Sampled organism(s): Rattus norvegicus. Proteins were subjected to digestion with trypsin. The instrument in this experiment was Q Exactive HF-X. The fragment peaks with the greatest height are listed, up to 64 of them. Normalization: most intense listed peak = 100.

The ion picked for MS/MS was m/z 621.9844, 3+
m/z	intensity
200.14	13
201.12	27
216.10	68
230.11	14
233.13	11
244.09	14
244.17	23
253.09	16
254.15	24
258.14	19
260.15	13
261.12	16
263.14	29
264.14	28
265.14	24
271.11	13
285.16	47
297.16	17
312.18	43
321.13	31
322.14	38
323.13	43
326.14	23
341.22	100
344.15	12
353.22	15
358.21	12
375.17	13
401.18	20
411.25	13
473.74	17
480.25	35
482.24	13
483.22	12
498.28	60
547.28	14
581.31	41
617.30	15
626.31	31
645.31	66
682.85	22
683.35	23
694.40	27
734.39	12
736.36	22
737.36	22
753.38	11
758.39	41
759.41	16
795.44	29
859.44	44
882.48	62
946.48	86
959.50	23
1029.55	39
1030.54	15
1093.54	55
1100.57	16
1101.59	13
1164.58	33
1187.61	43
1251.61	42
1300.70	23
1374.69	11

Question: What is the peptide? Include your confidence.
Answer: NTQGVISAFSTIM(ox)SVHR, near certain

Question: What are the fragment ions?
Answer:
312.18: y2
411.25: y3
498.28: y4
645.31: y5
758.39: y6
859.44: y7
946.48: y8
473.74: y8++
1093.54: y9
547.28: y9++
1164.58: y10
1251.61: y11
626.31: y11++
682.85: y12++
216.10: b2
344.15: b3
401.18: b4
581.31: y5-CH4SO
694.40: y6-CH4SO
795.44: y7-CH4SO
882.48: y8-CH4SO
1029.55: y9-CH4SO
1187.61: y11-CH4SO
617.30: y11-H2O++
1300.70: y12-CH4SO
326.14: b3-H2O
482.24: b5-H2O
483.22: b5-NH3
753.38: b8-H2O
683.35: y12++ 13C

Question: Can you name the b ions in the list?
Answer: b2, b3 and b4.

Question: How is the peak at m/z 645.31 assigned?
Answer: m/z 645.31 is identified as y5, representing the last 5 residues (MSVHR), charge 1+.

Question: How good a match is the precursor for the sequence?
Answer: By calculation the m/z is 621.9842, which means an error of +0.3 ppm.